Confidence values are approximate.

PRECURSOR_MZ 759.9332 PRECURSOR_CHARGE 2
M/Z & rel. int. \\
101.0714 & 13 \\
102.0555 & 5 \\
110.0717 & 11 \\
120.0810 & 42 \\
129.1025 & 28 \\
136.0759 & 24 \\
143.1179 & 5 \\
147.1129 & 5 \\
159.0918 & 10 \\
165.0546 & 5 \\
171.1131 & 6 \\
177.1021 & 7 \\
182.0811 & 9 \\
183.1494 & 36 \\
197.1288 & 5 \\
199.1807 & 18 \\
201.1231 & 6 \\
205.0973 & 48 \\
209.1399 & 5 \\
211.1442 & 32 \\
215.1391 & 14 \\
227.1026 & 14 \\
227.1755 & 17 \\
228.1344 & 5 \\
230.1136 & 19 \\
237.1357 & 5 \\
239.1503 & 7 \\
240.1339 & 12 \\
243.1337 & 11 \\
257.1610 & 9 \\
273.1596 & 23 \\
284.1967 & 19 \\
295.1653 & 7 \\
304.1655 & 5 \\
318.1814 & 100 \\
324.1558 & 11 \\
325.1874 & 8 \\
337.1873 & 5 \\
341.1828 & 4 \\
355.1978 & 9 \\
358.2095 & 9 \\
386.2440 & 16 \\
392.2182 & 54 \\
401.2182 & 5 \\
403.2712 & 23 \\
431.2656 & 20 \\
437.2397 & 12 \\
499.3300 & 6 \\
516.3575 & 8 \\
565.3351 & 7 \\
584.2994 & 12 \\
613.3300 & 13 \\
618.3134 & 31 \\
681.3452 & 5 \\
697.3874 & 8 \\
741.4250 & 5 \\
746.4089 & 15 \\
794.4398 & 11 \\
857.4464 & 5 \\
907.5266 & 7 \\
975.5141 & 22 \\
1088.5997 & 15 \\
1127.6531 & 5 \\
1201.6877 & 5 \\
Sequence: FGLLLTQKPEPIY - 99%
Mods: none
Molecular formula: C74H115N15O19
Calculated mass: 1517.8494 Da
Mass error: +1.6 ppm
Backbone bonds with an ion: 9 of 12
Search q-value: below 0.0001
Taxon: Drosophila melanogaster
Observed mass: 1517.852 Da
Peak annotations: 101.07 immonium Q; 102.06 immonium E; 120.08 immonium F; 136.08 immonium Y; 143.12 int(GL-CO); 171.11 int(GL); 177.10 a2; 182.08 y1; 183.15 int(PI-CO); 197.13 int(LT-H2O); 199.18 int(LL-CO); 205.10 b2; 211.14 int(PI); 215.14 int(LT); 227.10 int(PE); 227.18 int(LL); 230.11 int(TQ); 257.16 int(QK); 284.20 int(GLL); 295.17 y2; 318.18 b3; 324.16 int(PEP); 337.19 int(KPE-H2O); 355.20 int(KPE); 358.21 int(TQK); 392.22 y3; 403.27 a4; 431.27 b4; 437.24 int(PEPI); 618.31 y5; 746.41 y6; 857.45 y7-NH3; 975.51 y8; 1088.60 y9; 1127.65 b10; 1201.69 y10

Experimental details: The analysed material came from Drosophila melanogaster. Proteins were cut into peptides with trypsin. Fragmentation was carried out by HCD, with Q Exactive as the instrument.